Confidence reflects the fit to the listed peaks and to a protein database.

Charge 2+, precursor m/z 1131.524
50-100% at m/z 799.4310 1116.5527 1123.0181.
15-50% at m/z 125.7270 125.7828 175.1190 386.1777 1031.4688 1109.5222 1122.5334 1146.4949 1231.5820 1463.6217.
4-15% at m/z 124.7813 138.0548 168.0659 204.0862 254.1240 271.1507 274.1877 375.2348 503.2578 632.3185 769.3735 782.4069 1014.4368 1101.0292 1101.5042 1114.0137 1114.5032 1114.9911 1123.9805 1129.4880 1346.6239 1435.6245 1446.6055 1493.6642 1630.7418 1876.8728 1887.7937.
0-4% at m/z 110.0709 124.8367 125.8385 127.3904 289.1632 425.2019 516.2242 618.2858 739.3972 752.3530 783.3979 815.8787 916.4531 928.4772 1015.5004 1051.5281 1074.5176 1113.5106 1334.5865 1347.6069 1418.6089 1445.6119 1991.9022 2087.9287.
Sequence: NRDFVHFDDTSEPPTETVR
Match probability: 99%
Mods: none
Calculated mass: 2261.0349 Da
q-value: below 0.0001
Measured neutral mass: 2261.033 Da
Order not shown by the fragments: F4-V5, P13-E16
Matched peaks: 110.0709 (H immonium), 175.1190 (y1), 254.1240 (b2-NH3), 271.1507 (b2), 274.1877 (y2), 375.2348 (y3), 386.1777 (b3), 425.2019 (internal-EPPT), 516.2242 (b4-NH3), 632.3185 (b5), 752.3530 (b6-NH3), 769.3735 (b6), 782.4069 (y7-NH3), 799.4310 (y7), 815.8787 (y14++), 916.4531 (b7), 928.4772 (y8), 1014.4368 (b8-NH3), 1015.5004 (y9), 1031.4688 (b8), 1074.5176 (y18++), 1116.5527 (y10), 1122.5334 (parent-H2O++), 1123.0181 (parent-NH3++), 1146.4949 (b9), 1231.5820 (y11), 1334.5865 (b11), 1346.6239 (y12), 1435.6245 (a12), 1445.6119 (b12-H2O), 1446.6055 (b12-NH3), 1463.6217 (b12), 1493.6642 (y13), 1630.7418 (y14), 1876.8728 (y16), 1887.7937 (b16), 1991.9022 (y17), 2087.9287 (b18)

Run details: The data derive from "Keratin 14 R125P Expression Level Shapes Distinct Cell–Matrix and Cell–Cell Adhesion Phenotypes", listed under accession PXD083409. organism=Homo sapiens. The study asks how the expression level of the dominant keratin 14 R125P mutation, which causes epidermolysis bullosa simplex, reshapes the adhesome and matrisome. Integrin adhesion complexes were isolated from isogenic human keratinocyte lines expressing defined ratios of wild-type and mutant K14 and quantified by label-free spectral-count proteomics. Recorded for this sample: material: integrin adhesion complexes from keratinocytes; time: 72 h culture; extract: DTBP-crosslinked integrin adhesion complex isolation, in-gel trypsin digestion. Protein cleavage by trypsin. Acquired on Q Exactive HF.